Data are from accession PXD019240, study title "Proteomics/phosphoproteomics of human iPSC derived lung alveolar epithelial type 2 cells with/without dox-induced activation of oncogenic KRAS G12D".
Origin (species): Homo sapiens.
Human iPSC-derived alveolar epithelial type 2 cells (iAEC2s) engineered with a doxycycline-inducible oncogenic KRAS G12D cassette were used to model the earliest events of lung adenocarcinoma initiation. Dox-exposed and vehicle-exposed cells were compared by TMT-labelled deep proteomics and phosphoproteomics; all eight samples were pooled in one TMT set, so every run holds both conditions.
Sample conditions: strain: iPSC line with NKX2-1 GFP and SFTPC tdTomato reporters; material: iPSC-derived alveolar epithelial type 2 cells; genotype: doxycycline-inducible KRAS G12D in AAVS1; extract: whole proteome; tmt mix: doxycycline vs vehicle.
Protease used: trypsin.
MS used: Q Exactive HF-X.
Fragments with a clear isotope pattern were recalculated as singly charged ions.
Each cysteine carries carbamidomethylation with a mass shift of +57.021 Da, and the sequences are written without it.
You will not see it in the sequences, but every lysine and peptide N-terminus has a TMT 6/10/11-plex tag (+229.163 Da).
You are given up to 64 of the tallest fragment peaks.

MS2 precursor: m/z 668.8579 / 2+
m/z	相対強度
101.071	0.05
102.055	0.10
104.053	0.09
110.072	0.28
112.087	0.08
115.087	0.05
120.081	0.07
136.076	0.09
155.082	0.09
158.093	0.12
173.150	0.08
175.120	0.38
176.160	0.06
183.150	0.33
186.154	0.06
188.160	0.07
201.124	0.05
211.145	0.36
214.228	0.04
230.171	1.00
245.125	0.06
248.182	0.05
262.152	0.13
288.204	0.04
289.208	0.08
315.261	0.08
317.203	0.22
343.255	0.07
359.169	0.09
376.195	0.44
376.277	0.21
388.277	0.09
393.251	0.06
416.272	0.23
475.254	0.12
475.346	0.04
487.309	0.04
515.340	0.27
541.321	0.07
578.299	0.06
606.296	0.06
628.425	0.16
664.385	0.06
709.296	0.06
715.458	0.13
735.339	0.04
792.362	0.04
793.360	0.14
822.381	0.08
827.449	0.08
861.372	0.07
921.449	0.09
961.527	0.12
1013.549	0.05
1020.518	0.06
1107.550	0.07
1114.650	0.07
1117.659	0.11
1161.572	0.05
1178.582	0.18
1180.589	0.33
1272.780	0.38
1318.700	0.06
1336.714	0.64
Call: SVVLSMDNSR
Estimated probability: 99%
Modified residues: only the fixed ones
Molecular formula: C52[13C]4H98N15[15N]O19S
Mass error: -0.5 ppm
Cleavages seen: 8 of 9
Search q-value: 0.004
Measured neutral mass: 1335.701 Da
Specificity: one end was not made by the enzyme
Residues the ladder does not order: M6-D7
Explained peaks:
104.05,M immonium
112.09,R-NH3 immonium
158.09,y1-NH3
175.12,y1
230.17,cleaved tag
245.13,y2-NH3
262.15,y2
289.21,a1
317.20,b1
359.17,y3-NH3
376.20,y3
388.28,a2
416.27,b2
515.34,b3
628.43,b4
709.30,y6
715.46,b5
822.38,y7
921.45,y8
961.53,b7
1020.52,y9
1336.71,precursor